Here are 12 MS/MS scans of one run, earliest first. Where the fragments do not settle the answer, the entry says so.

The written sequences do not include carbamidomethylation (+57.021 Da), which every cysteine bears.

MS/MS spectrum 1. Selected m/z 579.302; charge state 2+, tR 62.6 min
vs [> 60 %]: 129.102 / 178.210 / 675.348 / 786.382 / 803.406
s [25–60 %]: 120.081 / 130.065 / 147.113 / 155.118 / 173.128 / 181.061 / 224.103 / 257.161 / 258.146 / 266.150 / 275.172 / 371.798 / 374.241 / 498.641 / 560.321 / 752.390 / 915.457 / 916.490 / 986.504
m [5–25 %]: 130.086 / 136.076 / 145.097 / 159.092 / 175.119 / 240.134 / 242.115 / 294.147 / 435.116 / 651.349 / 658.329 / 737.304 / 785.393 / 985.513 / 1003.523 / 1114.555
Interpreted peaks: 147.11 -> y1, 275.17 -> y2, 374.24 -> y3, 560.32 -> y4, 675.35 -> y5, 803.41 -> y6, 916.49 -> y7, 1003.52 -> y8, 242.12 -> b3, 129.10 -> y1-H2O, 130.09 -> y1-NH3, 257.16 -> y2-H2O, 258.15 -> y2-NH3, 785.39 -> y6-H2O, 786.38 -> y6-NH3, 985.51 -> y8-H2O, 986.50 -> y8-NH3, 224.10 -> b3-H2O, 159.09 -> immonium W
Putative peptide: AT(-18.01)SIQDWVQK
Assignment confidence: medium, 70%
Other candidates: ATS(-18.01)IQDWVQK (very low, 15%)
Too few site-determining ions to place the modification firmly.
Measured neutral mass: 1156.589 Da

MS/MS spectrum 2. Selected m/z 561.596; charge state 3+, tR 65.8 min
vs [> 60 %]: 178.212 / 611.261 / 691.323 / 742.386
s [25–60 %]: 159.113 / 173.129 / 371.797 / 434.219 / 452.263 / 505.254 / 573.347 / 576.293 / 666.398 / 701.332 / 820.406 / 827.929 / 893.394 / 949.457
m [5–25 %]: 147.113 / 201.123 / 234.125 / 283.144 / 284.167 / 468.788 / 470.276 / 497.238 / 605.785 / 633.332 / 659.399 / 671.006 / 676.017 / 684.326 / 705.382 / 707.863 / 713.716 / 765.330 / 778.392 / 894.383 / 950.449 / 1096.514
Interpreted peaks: 434.22 -> y4, 505.25 -> y5, 576.29 -> y6, 691.32 -> y7, 611.26 -> b5, 765.33 -> b7, 893.39 -> b8, 497.24 -> int PGQVD
Putative peptide: DW(+15.99)HGVPGQVDAAMAGR
Assignment confidence: very low, 35%
Measured neutral mass: 1681.766 Da

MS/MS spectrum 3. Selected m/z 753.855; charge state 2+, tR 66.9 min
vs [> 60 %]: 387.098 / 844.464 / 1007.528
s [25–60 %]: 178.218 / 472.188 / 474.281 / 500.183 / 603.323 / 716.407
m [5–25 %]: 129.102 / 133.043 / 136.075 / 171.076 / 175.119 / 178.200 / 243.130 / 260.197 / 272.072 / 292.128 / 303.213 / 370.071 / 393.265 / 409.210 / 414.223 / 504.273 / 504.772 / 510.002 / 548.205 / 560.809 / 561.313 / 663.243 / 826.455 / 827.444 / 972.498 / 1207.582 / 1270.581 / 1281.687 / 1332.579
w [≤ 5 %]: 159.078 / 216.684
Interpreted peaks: 175.12 -> y1, 303.21 -> y2, 474.28 -> y4, 603.32 -> y5, 716.41 -> y6, 844.46 -> y7, 1007.53 -> y8, 504.27 -> y8 2+, 560.81 -> y9 2+, 272.07 -> b2, 387.10 -> b3, 500.18 -> b4, 663.24 -> b5, 1332.58 -> b11, 826.46 -> y7-H2O, 827.44 -> y7-NH3, 414.22 -> y7-NH3 2+, 370.07 -> b3-NH3, 133.04 -> a1, 472.19 -> a4, 292.13 -> int YQ, 136.08 -> immonium Y, 504.77 -> y8 2+ isotope, 561.31 -> y9 2+ isotope
Putative peptide: CQ(-17.03)DLYQLEGNKR
Assignment confidence: medium, 75%
Measured neutral mass: 1505.695 Da

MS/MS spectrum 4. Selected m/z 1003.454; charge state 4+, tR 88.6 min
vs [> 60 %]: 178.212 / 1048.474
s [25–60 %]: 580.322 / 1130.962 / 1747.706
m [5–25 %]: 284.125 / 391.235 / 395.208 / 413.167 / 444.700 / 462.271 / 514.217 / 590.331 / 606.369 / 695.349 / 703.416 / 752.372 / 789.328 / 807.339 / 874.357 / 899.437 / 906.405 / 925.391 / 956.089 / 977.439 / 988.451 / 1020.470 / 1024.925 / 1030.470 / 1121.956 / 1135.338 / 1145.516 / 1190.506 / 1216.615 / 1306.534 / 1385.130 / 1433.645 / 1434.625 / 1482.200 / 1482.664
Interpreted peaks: 395.21 -> y3, 580.32 -> y5, 695.35 -> y6, 752.37 -> y7, 899.44 -> y8, 1030.47 -> y9, 1190.51 -> y10, 1747.71 -> y15, 874.36 -> y15 2+, 1024.93 -> y18 2+, 1130.96 -> y20 2+, 1385.13 -> y25 2+, 1433.65 -> y26 2+, 956.09 -> y26 3+, 988.45 -> y27 3+, 807.34 -> b8, 906.41 -> b9, 977.44 -> b10, 1048.47 -> b11, 1145.52 -> b12, 1121.96 -> y20-H2O 2+, 789.33 -> b8-H2O, 444.70 -> b9-H2O 2+, 1482.66 -> b29-NH3 2+, 284.13 -> int PDA, 391.24 -> int PPPV, 413.17 -> int PDAE, 462.27 -> int PPPVA, 514.22 -> int PDAET, 590.33 -> int PPPVAQ
Putative peptide: KCSGTEGSVAAPPPVAQLPDAETPSEEDCMFGN(+0.98)GKGYR
Assignment confidence: fairly high, 90%
PTMs: deamidation on N33 | Explained intensity: 79% | Cleavages seen: 16 of 37 | Measured neutral mass: 4009.787 Da

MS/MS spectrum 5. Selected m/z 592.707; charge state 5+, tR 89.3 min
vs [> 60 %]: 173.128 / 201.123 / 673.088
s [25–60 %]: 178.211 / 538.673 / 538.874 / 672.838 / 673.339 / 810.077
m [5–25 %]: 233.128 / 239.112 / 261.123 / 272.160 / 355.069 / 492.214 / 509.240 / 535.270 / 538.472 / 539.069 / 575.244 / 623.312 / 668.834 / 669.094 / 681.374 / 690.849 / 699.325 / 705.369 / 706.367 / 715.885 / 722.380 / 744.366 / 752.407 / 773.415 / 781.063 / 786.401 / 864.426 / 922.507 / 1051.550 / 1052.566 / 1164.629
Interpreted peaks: 681.37 -> y5, 752.41 -> y6, 922.51 -> y8, 1051.55 -> y9, 1164.63 -> y10, 705.37 -> y18 3+, 786.40 -> y20 3+, 810.08 -> y21 3+, 864.43 -> y22 3+, 538.47 -> y23 5+, 201.12 -> b2, 272.16 -> b3, 706.37 -> y12-H2O 2+, 173.13 -> a2, 535.27 -> int FQMK, 575.24 -> int PYAQD, 538.67 -> y23 5+ isotope, 538.87 -> y23 5+ 2nd isotope
Putative peptide: SLAPYAQDAQEKLN(+0.98)HQLEGLAFQMKK
Assignment confidence: low, 50%
Other candidates: SLAPYAQDAQEKLNHQ(+0.98)LEGLAFQMKK (very low, 15%); SLAPYAQ(+0.98)DAQEKLNHQLEGLAFQMKK (very low, 10%); SLAPYAQDAQ(+0.98)EKLNHQLEGLAFQMKK (very low, 10%)
Too few site-determining ions to place the modification firmly.
Measured neutral mass: 2958.499 Da

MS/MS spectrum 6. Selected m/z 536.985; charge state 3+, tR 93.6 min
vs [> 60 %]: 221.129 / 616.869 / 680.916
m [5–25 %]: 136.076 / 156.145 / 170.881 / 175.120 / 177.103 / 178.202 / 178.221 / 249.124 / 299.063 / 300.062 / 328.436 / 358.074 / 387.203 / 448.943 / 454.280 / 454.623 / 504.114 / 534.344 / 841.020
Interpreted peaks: 175.12 -> y1, 534.34 -> y4, 616.87 -> y10 2+, 680.92 -> y11 2+, 454.28 -> y11 3+, 249.12 -> b2, 221.13 -> a2
Putative peptide: TFKANRPFLVFIR
Assignment confidence: fairly high, 85%
PTMs: none | Explained intensity: 66% | Cleavages seen: 4 of 12 | Measured neutral mass: 1607.933 Da | Cleavage: one end was not made by the enzyme

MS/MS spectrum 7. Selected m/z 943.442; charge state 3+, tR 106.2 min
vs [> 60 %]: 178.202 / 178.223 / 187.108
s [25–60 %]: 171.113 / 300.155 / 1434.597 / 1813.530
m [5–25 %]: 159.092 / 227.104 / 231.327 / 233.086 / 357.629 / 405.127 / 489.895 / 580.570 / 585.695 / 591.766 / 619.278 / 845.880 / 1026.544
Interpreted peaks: 187.11 -> y2, 845.88 -> y16 2+, 171.11 -> b2, 300.16 -> b3, 159.09 -> immonium W
Putative peptide: VAEYM(+15.99)DWILEKTQSSDGNARMQAPA with an M+1 precursor
Assignment confidence: very low, 25%
Other candidates: VAEYMDWILEKTQSSDGNARM(+15.99)QAPA with an M+1 precursor (very low, 20%); VAEYMDW(+15.99)ILEKTQSSDGNARMQAPA with an M+1 precursor (very low, 15%)
Too few site-determining ions to place the modification firmly.
Measured neutral mass: 2827.304 Da (M+1 peak)

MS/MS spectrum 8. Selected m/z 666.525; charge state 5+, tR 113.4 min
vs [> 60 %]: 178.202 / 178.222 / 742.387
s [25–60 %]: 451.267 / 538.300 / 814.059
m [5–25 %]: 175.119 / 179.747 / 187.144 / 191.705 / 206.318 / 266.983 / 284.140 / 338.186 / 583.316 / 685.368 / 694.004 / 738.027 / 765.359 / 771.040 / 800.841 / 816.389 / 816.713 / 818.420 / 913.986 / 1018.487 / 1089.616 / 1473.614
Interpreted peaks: 175.12 -> y1, 338.19 -> y2, 451.27 -> y3, 538.30 -> y4, 685.37 -> y5, 742.39 -> y6, 1018.49 -> y8, 800.84 -> b14 2+, 771.04 -> b21 3+, 814.06 -> b22 3+, 913.99 -> y16-NH3 2+
Putative peptide: TDTSHHDQDHPTLN(+0.98)KITPSLAEFGFSLYR
Assignment confidence: medium, 70%
Other candidates: TDTSHHDQ(+0.98)DHPTLNKITPSLAEFGFSLYR (very low, 10%)
Too few site-determining ions to place the modification firmly.
Measured neutral mass: 3327.589 Da

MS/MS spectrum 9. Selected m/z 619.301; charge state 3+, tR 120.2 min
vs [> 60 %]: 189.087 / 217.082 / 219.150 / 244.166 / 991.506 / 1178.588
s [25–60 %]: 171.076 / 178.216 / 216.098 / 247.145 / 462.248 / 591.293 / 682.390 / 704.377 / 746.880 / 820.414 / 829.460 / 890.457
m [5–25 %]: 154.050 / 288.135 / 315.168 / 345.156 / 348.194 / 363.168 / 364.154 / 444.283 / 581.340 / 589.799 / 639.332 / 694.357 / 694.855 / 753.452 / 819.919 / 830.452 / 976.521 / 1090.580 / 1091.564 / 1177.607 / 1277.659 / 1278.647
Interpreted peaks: 244.17 -> y2, 444.28 -> y4, 581.34 -> y5, 682.39 -> y6, 829.46 -> y7, 976.52 -> y8, 1091.56 -> y9, 1178.59 -> y10, 589.80 -> y10 2+, 1277.66 -> y11, 639.33 -> y11 2+, 746.88 -> y13 2+, 820.41 -> y14 2+, 217.08 -> b2, 364.15 -> b3, 694.36 -> y12-H2O 2+, 694.86 -> y12-NH3 2+, 189.09 -> a2, 216.10 -> int SQ, 315.17 -> int SQV, 345.16 -> int FSQ-H2O, 363.17 -> int FSQ
Putative peptide: SEFSQVSN(+0.98)FFTHSLPK
Assignment confidence: fairly high, 95%
PTMs: deamidation on N8 | Explained intensity: 56% | Cleavages seen: 11 of 15 | Measured neutral mass: 1854.881 Da

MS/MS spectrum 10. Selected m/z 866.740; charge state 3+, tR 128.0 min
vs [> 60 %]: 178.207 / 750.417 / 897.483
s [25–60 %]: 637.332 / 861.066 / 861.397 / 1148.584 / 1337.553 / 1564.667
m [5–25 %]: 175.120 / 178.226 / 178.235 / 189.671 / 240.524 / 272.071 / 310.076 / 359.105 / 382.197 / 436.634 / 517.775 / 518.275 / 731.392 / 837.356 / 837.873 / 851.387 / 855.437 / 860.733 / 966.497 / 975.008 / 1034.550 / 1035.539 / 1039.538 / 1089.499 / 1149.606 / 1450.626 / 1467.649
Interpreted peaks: 175.12 -> y1, 637.33 -> y5, 750.42 -> y6, 897.48 -> y7, 1034.55 -> y8, 517.78 -> y8 2+, 1148.58 -> y9, 731.39 -> y12 2+, 272.07 -> b2, 359.11 -> b3, 1337.55 -> b11, 1450.63 -> b12, 1564.67 -> b13, 860.73 -> precursor-H2O 3+, 861.07 -> precursor-NH3 3+, 518.28 -> y8 2+ isotope, 861.40 -> precursor-NH3 3+ isotope
Putative peptide: CQ(-17.03)SYESNRESLLNHFLYEVAR
Assignment confidence: medium, 65%
Other candidates: CQSYESN(-17.03)RESLLNHFLYEVAR (very low, 5%)
Too few site-determining ions to place the modification firmly.
Measured neutral mass: 2597.198 Da

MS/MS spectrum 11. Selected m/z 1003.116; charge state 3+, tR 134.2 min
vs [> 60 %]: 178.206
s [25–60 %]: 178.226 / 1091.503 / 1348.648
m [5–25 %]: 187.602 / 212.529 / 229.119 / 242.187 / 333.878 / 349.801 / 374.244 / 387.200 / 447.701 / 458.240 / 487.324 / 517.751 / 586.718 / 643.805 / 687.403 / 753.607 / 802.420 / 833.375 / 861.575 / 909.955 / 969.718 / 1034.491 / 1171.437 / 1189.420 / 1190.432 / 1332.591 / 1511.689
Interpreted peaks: 374.24 -> y3, 487.32 -> y4, 687.40 -> y6, 802.42 -> y7, 1348.65 -> y12, 1511.69 -> y13, 909.96 -> y16 2+, 1189.42 -> b10, 229.12 -> y2-NH3, 1171.44 -> b10-H2O, 1190.43 -> b10 isotope
Putative peptide: FASNCCFTNSPPLYCGSEIDAELKNI
Assignment confidence: fairly high, 90%
PTMs: only the fixed ones | Explained intensity: 32% | Cleavages seen: 7 of 25 | Measured neutral mass: 3006.326 Da | Cleavage: one end was not made by the enzyme

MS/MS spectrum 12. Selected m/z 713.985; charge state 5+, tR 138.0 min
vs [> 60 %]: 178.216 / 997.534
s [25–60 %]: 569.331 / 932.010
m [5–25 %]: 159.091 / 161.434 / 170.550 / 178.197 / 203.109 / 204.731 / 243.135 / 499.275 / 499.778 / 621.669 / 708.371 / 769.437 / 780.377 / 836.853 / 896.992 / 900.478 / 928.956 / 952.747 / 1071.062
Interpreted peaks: 569.33 -> y5, 769.44 -> y7, 900.48 -> y8, 997.53 -> y9, 499.28 -> y9 2+, 932.01 -> b19 2+, 621.67 -> b19 3+, 1071.06 -> b21 2+, 243.14 -> int LE, 499.78 -> y9 2+ isotope
Putative peptide: AVHKAVLTIDEKGTEAAGAMFLEAIPMSIPPEVK with an M+2 precursor
Assignment confidence: low, 60%
Measured neutral mass: 3564.889 Da (M+2 peak)

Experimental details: Sample source (organism): Macaca mulatta. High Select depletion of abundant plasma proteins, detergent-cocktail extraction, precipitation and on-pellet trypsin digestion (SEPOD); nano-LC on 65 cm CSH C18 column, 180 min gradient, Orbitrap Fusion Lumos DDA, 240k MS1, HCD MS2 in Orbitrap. Sample details: material: depleted plasma; health: cortical injury of primary motor cortex; time: 14 days after injury (before second infusion). The protease here was trypsin. Spectra were recorded on Orbitrap Fusion Lumos using HCD fragmentation.